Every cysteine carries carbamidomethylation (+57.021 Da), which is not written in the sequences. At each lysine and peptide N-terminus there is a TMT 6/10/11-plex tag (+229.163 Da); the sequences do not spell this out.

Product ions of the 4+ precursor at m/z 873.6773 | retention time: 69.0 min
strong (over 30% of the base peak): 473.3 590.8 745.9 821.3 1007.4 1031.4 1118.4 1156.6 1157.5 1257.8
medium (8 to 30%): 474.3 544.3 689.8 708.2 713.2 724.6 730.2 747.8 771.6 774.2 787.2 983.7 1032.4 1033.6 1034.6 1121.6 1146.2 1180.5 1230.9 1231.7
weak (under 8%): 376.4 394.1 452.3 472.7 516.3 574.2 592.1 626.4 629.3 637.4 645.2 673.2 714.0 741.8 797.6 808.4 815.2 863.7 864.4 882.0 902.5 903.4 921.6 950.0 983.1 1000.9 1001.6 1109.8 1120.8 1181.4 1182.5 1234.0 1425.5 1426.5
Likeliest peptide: SEGAAEEQPEPAPAPEQEAAAPGPAAGGEAPK with a sodium ion in place of a proton (+21.982 Da) (unlocalised) - 0.90
Protein match: Brain acid soluble protein 1 (Basp1, Q91XV3)
Residues: 92-123
Organism: Mus musculus
Neutral mass: 3490.680 Da
Explained peaks: y1 (376.4), y6^2 (394.1), y2 (473.3), y2 iso1 (474.3), y3 (544.3), b4 (574.2), y11^2 (590.8), y12^2 (626.4), b5 (645.2), y4 (673.2), y5-NH3 or b12^2 (713.2), y5 (730.2), b6 (774.2), y6 (787.2), b7 (903.4), b16^2 (921.6), y18^2 (950.0), b8 (1031.4), b8 iso1 (1032.4), y22^2 (1118.4), b21^2 (1156.6), y11 (1180.5), y11 iso1 (1181.4), y23^2 (1182.5), y24^2 (1230.9), b12 (1425.5), b12 iso1 (1426.5)

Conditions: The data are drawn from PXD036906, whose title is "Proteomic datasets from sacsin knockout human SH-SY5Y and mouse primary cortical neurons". Organism(s): Mus musculus. The sample was digested using trypsin. MS/MS fragmentation: CID. MS2 resolution: low (0.5 m/z tolerance).